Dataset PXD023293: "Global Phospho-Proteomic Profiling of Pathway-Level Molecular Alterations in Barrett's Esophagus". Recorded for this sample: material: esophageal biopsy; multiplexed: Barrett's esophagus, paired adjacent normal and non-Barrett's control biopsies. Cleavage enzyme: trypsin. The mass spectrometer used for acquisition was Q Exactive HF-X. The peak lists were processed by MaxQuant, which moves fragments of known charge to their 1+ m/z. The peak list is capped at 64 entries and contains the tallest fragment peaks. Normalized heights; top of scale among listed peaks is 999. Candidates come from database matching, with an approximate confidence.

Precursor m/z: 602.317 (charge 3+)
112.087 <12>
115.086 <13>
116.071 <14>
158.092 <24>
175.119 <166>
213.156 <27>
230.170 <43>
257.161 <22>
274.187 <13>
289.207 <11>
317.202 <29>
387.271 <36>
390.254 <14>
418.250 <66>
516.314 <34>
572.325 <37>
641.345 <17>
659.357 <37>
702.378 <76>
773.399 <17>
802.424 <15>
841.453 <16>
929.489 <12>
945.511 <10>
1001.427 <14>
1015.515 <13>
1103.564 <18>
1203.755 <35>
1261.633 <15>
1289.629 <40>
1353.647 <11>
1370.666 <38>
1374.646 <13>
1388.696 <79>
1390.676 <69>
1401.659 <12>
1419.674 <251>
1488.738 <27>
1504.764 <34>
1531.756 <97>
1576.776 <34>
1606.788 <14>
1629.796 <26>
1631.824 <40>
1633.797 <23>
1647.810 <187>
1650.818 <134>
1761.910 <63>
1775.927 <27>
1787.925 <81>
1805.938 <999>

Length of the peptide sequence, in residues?
It contains 15 residues.

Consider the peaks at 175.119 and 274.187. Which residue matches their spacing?
It works out to 99.068, which fits valine (V) (residue mass 99.068).

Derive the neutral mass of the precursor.
Taking the proton mass 1.00728 off the m/z and then multiplying by 3 gives 1803.929 Da.

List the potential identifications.
(tmt)-STPGSNSSRGEEIVR (0.99)

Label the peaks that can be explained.
y1 175.119
b13 1531.756
y6 702.378
b2 418.250
intact tag 230.170
b11 1289.629
y13-NH3 1370.666
b4 572.325
b5 659.357
y3 387.271
y4 516.314
b1 317.202
y14 1488.738
y1-NH3 158.092
y2-NH3 257.161
b9 1103.564
b5-H2O 641.345
b6 773.399
y7-NH3 841.453
a11 1261.633
a2 390.254
y2 274.187
y9-NH3 1015.515
R-NH3 immonium 112.087
a1 289.207
y8 945.511

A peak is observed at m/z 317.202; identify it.
The peak at m/z 317.202 comes from b1, that is, the first residue (S), charge 1+.

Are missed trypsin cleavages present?
It contains 1, located after R9.